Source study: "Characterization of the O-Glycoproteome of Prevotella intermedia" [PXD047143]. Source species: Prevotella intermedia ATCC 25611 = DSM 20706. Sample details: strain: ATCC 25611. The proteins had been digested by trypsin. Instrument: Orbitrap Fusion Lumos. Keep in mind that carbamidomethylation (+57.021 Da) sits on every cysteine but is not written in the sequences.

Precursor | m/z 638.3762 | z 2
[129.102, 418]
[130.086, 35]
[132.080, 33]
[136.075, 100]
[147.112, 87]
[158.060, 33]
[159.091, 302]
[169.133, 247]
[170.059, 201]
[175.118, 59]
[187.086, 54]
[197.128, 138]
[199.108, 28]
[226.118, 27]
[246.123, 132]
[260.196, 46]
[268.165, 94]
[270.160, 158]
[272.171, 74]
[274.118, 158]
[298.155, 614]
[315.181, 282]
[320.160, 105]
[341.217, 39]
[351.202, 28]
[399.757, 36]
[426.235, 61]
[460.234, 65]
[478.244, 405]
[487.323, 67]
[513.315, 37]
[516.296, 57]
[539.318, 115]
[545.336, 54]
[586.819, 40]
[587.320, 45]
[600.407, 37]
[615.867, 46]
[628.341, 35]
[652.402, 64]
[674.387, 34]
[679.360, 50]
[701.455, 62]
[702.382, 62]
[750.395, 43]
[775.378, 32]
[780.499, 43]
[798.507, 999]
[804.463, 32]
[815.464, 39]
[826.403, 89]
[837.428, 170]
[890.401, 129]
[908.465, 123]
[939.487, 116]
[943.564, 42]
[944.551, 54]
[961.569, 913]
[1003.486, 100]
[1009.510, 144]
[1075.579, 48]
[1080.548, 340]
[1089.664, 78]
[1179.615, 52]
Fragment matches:
y1	147.112
y2	260.196
y4	487.323
y5	600.407
y6	701.455
y7	798.507
y7++	399.757
y8	961.569
y9	1089.664
y9++	545.336
b2	315.181
b3	478.244
y1-H2O	129.102
y1-NH3	130.086
y7-H2O	780.499
y8-H2O	943.564
y8-NH3	944.551
b2-NH3	298.155
b3-H2O	460.234
internal-PT	199.108
internal-LNL	341.217
internal-PTLN	426.235
internal-PTLNL	539.318
internal-PTLNLL	652.402
imm Y	136.075
imm W	159.091
Best match: WKYPTLNLLK
Conf.: firm
Mods: none
Mass error: -0.7 ppm
Share of listed intensity explained: 60%
Backbone bonds with an ion: 8 of 9
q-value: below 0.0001
Order not fixed by the main ion series: N7-L8
Likely co-fragmented peptide: SWLDM(ox)DLQPR/2 at m/z 638.80, with y1 175.118, y2 272.171, b2 274.118, y4 513.315, y5 628.341, y6 775.378, y7 890.401, y8 1003.486